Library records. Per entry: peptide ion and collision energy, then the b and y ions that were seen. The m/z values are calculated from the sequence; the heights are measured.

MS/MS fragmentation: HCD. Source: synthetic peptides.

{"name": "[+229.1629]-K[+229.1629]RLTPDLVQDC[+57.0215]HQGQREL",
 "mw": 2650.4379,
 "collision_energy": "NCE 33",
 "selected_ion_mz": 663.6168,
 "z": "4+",
 "ms2": {"132.102": [91, "y1"], "372.268": [30, "b2^2"], "390.585": [121, "b6^3"], "417.246": [91, "y3"], "428.280": [91, "b7^3"], "434.225": [272, "y7^2"], "461.303": [91, "b8^3"], "503.989": [61, "b9^3"], "514.241": [575, "y8^2"], "542.331": [212, "b10^3"], "545.304": [61, "y4"], "571.754": [30, "y9^2"], "585.374": [636, "b6^2"], "595.675": [61, "b11^3"], "602.326": [666, "y5"], "641.361": [212, "b12^3"], "641.916": [272, "b7^2"], "684.047": [182, "b13^3"], "691.450": [363, "b8^2"], "703.054": [30, "b14^3"], "730.384": [515, "y6"], "741.860": [61, "y12^2"], "745.740": [30, "b15^3"], "755.479": [121, "b9^2"], "812.993": [999, "b10^2"], "867.443": [121, "y7"], "893.008": [182, "b11^2"], "961.538": [61, "b12^2"], "1027.474": [61, "y8"], "1142.501": [61, "y9"]}}

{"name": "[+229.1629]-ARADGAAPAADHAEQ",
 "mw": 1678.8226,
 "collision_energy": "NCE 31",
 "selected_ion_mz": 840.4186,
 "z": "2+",
 "ms2": {"147.076": [30, "y1"], "421.738": [20, "b7^2"], "457.308": [30, "b2"], "484.215": [280, "y4"], "505.783": [30, "b9^2"], "528.346": [20, "b3"], "541.301": [40, "b10^2"], "598.815": [999, "b11^2"], "643.372": [420, "b4"], "667.344": [849, "b12^2"], "670.279": [40, "y6"], "700.394": [20, "b5"], "702.863": [639, "b13^2"], "741.316": [10, "y7"], "767.384": [829, "b14^2"], "771.431": [50, "b6"], "838.369": [180, "y8"], "842.468": [270, "b7"], "909.406": [30, "y9"], "939.521": [20, "b8"], "1010.558": [70, "b9"], "1037.465": [140, "y11"], "1081.595": [110, "b10"], "1152.492": [10, "y12"], "1196.622": [420, "b11"], "1333.681": [20, "b12"]}}

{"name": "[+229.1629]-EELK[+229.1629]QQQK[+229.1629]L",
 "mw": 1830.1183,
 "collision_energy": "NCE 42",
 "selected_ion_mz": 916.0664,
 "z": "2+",
 "ms2": {"359.213": [529, "b1"], "488.255": [999, "b2"], "489.360": [569, "y2"], "543.832": [130, "b5^2"], "601.339": [440, "b3"], "615.900": [160, "y6^2"], "617.418": [360, "y3"], "745.477": [270, "y4"], "850.519": [180, "b8^2"], "873.536": [380, "y5"], "958.597": [509, "b4"], "1086.656": [370, "b5"], "1214.714": [200, "b6"], "1230.793": [200, "y6"], "1342.773": [190, "b7"]}}

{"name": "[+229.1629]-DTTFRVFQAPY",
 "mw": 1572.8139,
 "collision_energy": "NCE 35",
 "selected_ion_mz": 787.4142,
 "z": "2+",
 "ms2": {"279.134": [999, "y2"], "345.197": [300, "b1"], "350.171": [120, "y3"], "425.735": [160, "b5^2"], "446.245": [110, "b2"], "475.269": [50, "b6^2"], "547.292": [130, "b3"], "548.803": [90, "b7^2"], "612.832": [370, "b8^2"], "648.351": [190, "b9^2"], "694.361": [90, "b4"], "696.877": [60, "b10^2"], "850.462": [30, "b5"], "1096.599": [50, "b7"], "1128.584": [40, "y9"], "1224.657": [70, "b8"], "1229.631": [170, "y10"], "1295.695": [50, "b9"]}}

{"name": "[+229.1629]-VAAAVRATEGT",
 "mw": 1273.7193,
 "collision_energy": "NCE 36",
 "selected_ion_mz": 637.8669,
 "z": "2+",
 "ms2": {"120.066": [60, "y1"], "177.087": [70, "y2"], "306.130": [50, "y3"], "329.239": [999, "b1"], "399.263": [490, "b6^2"], "400.276": [430, "b2"], "407.177": [30, "y4"], "434.782": [80, "b7^2"], "471.313": [420, "b3"], "478.214": [30, "y5"], "485.306": [130, "b8^2"], "542.350": [789, "b4"], "549.827": [839, "b9^2"], "578.338": [250, "b10^2"], "634.315": [80, "y6"], "641.418": [549, "b5"], "733.384": [80, "y7"], "804.421": [150, "y8"], "875.458": [280, "y9"], "946.495": [979, "y10"]}}

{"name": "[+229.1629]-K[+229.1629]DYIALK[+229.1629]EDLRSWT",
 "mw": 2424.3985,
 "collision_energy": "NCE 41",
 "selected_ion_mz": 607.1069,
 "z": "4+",
 "ms2": {"120.066": [40, "y1"], "294.218": [70, "b1^2"], "306.145": [20, "y2"], "351.731": [999, "b2^2"], "433.263": [260, "b3^2"], "489.805": [160, "b4^2"], "507.332": [90, "b7^3"], "525.323": [190, "b5^2"], "550.346": [80, "b8^3"], "588.689": [639, "b9^3"], "626.383": [90, "b10^3"], "662.362": [490, "y5"], "688.890": [30, "y9^2"], "702.455": [70, "b2"], "724.409": [130, "y10^2"], "777.389": [40, "y6"], "780.951": [20, "y11^2"], "862.483": [80, "y12^2"], "865.518": [20, "b3"], "882.529": [20, "b9^2"], "906.432": [30, "y7"], "919.996": [20, "y13^2"], "939.071": [20, "b10^2"], "978.602": [20, "b4"], "1162.724": [10, "b6"]}}

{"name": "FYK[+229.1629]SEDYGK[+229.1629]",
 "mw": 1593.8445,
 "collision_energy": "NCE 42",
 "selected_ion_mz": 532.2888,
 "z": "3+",
 "ms2": {"311.139": [50, "b2"], "334.702": [50, "b3^2"], "376.276": [300, "y1"], "433.297": [999, "y2"], "596.361": [480, "y3"], "642.864": [170, "y7^2"], "668.397": [100, "b3"], "711.387": [360, "y4"], "724.395": [50, "y8^2"], "755.429": [20, "b4"], "840.430": [30, "y5"], "884.472": [20, "b5"], "927.462": [50, "y6"], "999.498": [30, "b6"]}}